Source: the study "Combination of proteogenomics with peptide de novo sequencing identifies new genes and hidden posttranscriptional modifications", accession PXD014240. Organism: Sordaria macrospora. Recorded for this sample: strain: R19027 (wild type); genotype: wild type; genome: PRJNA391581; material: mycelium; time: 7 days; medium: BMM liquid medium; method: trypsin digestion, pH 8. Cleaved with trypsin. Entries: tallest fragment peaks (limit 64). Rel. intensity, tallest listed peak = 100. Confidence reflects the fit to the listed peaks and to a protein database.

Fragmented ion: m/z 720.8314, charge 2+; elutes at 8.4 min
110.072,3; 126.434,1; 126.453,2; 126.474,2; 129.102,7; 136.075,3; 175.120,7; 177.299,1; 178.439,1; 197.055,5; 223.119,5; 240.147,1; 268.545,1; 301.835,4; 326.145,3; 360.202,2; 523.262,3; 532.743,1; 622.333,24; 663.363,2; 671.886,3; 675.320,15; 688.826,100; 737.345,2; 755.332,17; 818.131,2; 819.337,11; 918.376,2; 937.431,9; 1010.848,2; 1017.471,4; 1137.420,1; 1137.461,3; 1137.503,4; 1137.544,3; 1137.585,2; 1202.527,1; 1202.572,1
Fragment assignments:
175.120 y1
360.202 y3
523.262 y4
622.333 y5
737.345 y6
937.431 y8
1137.503 y10
819.337 b7
240.147 b2-CH4SO
755.332 b7-CH4SO
1017.471 b9-CH4SO
136.075 Y immonium
Likeliest peptide: M(+15.99)RAEAEDVYGQR (prob. 0.99)
Mods: oxidation on M1; Chemical formula: C58H93N19O22S; Theoretical neutral mass: 1439.6463 Da; Mass error: +1.3 ppm; Backbone bonds with an ion: 7 of 11; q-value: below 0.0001; Protein match: Rho-GTPase-activating protein 8 (SMACR_06590, A0A8S9A0T3); Protein's organism: Sordaria macrospora; Stretches of unproven order: M1-R2, A3-E4, A5-E6, G10-Q11